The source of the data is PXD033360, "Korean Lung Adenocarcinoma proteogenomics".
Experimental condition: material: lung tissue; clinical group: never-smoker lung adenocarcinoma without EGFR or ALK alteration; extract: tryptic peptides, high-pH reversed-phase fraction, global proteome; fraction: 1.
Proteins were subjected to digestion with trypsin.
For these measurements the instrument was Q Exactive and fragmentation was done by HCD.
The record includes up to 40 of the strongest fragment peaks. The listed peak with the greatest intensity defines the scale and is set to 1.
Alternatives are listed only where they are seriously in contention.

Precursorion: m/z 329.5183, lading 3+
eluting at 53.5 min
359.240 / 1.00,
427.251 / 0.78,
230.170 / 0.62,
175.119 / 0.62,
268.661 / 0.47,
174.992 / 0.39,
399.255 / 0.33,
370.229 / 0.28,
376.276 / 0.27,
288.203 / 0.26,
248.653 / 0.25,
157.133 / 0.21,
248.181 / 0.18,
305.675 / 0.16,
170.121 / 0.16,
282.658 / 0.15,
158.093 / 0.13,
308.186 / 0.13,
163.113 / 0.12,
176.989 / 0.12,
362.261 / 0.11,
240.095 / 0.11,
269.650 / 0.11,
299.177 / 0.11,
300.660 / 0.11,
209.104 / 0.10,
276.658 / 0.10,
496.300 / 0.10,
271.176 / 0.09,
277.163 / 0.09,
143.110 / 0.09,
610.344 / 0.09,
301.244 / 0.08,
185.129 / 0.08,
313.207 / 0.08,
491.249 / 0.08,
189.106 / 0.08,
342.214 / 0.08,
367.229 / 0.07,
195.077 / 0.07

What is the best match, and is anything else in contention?
  [TMT6plex]-M[Oxidation]GGHAIR - 99%

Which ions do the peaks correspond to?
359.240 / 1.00 y3,
427.251 / 0.78 b3-CH4SO,
230.170 / 0.62 intact tag,
175.119 / 0.62 y1,
268.661 / 0.47 ?,
174.992 / 0.39 ?,
399.255 / 0.33 ?,
370.229 / 0.28 b2-CH4SO,
376.276 / 0.27 ?,
288.203 / 0.26 y2,
248.653 / 0.25 y4++,
157.133 / 0.21 ?,
248.181 / 0.18 ?,
305.675 / 0.16 y6++,
170.121 / 0.16 ?,
282.658 / 0.15 ?,
158.093 / 0.13 y1-NH3,
308.186 / 0.13 precursor-CH4SO+++,
163.113 / 0.12 ?,
176.989 / 0.12 ?,
362.261 / 0.11 ?,
240.095 / 0.11 ?,
269.650 / 0.11 ?,
299.177 / 0.11 ?,
300.660 / 0.11 ?,
209.104 / 0.10 ?,
276.658 / 0.10 ?,
496.300 / 0.10 y4,
271.176 / 0.09 y2-NH3,
277.163 / 0.09 y5++,
143.110 / 0.09 ?,
610.344 / 0.09 y6,
301.244 / 0.08 ?,
185.129 / 0.08 ?,
313.207 / 0.08 ?,
491.249 / 0.08 b3,
189.106 / 0.08 ?,
342.214 / 0.08 y3-NH3,
367.229 / 0.07 ?,
195.077 / 0.07 ?

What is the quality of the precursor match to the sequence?
The calculated m/z equals 329.5183; accordingly, the error equals 0.0 ppm.

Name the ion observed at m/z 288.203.
That peak, m/z 288.203, is y2: the last 2 residues (IR), charge 1+.

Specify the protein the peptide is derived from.
Cathepsin B (CTSB, P07858), residues 275 to 281.